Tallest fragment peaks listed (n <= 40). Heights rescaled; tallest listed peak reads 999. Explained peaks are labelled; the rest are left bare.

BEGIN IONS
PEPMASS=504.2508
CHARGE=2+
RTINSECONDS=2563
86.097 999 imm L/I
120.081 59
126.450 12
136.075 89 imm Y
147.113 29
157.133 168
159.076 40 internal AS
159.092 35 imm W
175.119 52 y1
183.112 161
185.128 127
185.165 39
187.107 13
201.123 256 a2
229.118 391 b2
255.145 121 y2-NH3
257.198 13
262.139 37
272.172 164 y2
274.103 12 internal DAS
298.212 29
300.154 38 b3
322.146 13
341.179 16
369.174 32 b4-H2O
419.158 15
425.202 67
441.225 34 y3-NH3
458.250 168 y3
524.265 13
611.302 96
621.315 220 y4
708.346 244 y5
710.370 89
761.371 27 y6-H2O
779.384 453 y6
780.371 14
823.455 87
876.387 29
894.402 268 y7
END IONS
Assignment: LDASYWPR
Probability correct: 0.99
Next best: nothing close
PTMs: none; Molecular formula: C47H66N12O13; Calculated monoisotopic mass: 1006.4872 Da; Protein match: CS domain-containing protein (SMACR_02474, A0A8S8ZKS4); Species: Sordaria macrospora; Termini: one end was not made by the enzyme; Order not fixed by the main ion series: none

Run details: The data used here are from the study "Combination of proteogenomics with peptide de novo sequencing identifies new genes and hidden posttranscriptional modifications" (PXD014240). The analysed material came from Sordaria macrospora. The sample: strain: R19027 (wild type); genotype: wild type; genome: PRJNA391581; material: mycelium; time: 7 days; medium: BMM liquid medium; method: trypsin digestion, pH 8. Proteins were digested with trypsin.